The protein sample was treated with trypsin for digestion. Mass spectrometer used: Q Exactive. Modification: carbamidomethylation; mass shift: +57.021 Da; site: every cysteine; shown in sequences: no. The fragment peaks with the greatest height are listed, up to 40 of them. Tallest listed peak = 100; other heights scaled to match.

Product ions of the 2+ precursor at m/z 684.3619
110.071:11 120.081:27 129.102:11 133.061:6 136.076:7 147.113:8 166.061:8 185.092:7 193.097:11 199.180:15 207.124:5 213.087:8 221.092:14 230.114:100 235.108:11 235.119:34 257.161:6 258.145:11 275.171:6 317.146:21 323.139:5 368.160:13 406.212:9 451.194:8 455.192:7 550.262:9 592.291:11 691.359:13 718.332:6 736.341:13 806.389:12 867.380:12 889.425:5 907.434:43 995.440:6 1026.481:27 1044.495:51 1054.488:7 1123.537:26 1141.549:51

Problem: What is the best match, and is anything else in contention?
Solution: ILPHTDVWMQK
Match probability: 0.99
Alternatives: nothing close

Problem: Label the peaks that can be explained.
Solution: y1 +K at 147.113, y2 +Q at 275.171, y3 +M at 406.212, y4 +W at 592.291, y5 +V at 691.359, y6 +D at 806.389, y7 +T at 907.434, y8 +H at 1044.495, y9 +P at 1141.549, y1-H2O at 129.102, y2-H2O at 257.161, y2-NH3 at 258.145, y7-H2O at 889.425, y8-H2O at 1026.481, y9-H2O at 1123.537, a2 at 199.180, int. PH-CO at 207.124, int. PH at 235.119, int. PHTD at 451.194, int. PHTDV at 550.262, int. PHTDVW at 736.341, immonium H at 110.071

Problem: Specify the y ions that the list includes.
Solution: y1, y2, y3, y4, y5, y6, y7, y8 and y9.

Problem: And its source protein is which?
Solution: Uncharacterized protein (FUT82_09005, A0A0B7GSV9, Treponema phagedenis), residues 89 to 99.

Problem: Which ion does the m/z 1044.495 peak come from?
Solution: m/z 1044.495: y8, the last 8 residues (HTDVWMQK), charge 1+.

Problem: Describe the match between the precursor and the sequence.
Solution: Compared with the calculated m/z (684.3606), the error amounts to +1.8 ppm.